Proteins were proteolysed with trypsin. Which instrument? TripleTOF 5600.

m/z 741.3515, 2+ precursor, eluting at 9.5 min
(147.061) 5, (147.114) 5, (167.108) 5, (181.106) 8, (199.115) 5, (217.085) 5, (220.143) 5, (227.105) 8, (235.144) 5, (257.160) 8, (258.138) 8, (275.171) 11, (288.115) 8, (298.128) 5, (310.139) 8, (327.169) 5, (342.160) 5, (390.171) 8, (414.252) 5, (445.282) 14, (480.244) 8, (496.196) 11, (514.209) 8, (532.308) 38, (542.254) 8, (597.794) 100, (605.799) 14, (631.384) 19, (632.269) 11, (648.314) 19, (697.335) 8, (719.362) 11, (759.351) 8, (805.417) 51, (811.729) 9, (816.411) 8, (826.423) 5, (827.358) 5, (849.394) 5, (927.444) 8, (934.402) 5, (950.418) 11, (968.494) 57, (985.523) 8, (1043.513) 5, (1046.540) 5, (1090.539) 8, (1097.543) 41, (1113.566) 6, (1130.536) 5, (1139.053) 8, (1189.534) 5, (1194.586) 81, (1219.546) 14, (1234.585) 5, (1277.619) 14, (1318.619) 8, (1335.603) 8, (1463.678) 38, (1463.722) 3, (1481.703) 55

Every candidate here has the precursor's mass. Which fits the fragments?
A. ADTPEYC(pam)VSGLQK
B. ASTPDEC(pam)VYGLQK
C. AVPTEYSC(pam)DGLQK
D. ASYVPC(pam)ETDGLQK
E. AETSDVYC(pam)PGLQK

The peptide is ADTPEYC(pam)VSGLQK (A). The counts of b and y ions that match are 14 for A, 4 for B, 4 for C, 4 for D and 4 for E.

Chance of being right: 99%
Assigned peaks: 597.79 is y10 2+ | 1194.59 is y10 | 968.49 is y8 | 1481.70 is parent | 805.42 is y7 | 1097.54 is y9 | 532.31 is y5 | 631.38 is y6 | 648.31 is y11 2+ | 445.28 is y4 | 1277.62 is y11-H2O | 275.17 is y2 | 496.20 is b5-H2O | 227.11 is internal PE | 257.16 is y2-H2O | 288.12 is b3 | 514.21 is b5 | 1335.60 is b12 | 147.11 is y1 | 1189.53 is b11-H2O